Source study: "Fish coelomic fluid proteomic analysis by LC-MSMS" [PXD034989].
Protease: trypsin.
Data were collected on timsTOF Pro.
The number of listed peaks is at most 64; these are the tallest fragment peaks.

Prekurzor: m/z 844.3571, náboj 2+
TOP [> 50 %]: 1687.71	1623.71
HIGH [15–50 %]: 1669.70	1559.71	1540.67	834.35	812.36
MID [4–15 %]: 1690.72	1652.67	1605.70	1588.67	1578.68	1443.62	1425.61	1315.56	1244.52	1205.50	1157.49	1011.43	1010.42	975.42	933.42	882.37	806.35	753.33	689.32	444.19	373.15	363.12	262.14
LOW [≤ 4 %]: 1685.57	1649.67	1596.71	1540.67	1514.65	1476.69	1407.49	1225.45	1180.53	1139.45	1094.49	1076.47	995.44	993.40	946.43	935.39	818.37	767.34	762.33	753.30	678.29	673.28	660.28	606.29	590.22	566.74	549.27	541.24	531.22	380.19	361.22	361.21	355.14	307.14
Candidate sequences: {"M[+15.9949]PQASFQEM[+15.9949]GGMVDK": 0.99}
Modifications: oxidation on M1 and oxidation on M9; Formula: C69H110N18O25S3; Monoisotopic mass: 1686.7052 Da; Mass error: -3.3 ppm; Matched intensity: 56%; Neutral mass: 1686.700 Da; Order not shown by the fragments: G11-M12, D14-K15
Peak identities: 262.14 (y2) | 355.14 (b3-H2O) | 361.21 (y3) | 373.15 (b3) | 380.19 (b4-CH4SO) | 444.19 (b4) | 531.22 (b5) | 549.27 (y5) | 606.29 (y6) | 660.28 (b6-H2O) | 678.29 (b6) | 753.33 (y7) | 762.33 (y14-NH3^2) | 806.35 (b7) | 812.36 (parent-CH4SO^2) | 818.37 (y8-CH4SO) | 882.37 (y8) | 935.39 (b8) | 946.43 (y9-CH4SO) | 993.40 (y9-NH3) | 1010.42 (y9) | 1011.43 (y9 M+1) | 1139.45 (b10) | 1157.49 (y10) | 1180.53 (y11-CH4SO) | 1244.52 (y11) | 1315.56 (y12) | 1425.61 (y13-H2O) | 1443.62 (y13) | 1540.67 (y14) | 1687.71 (parent)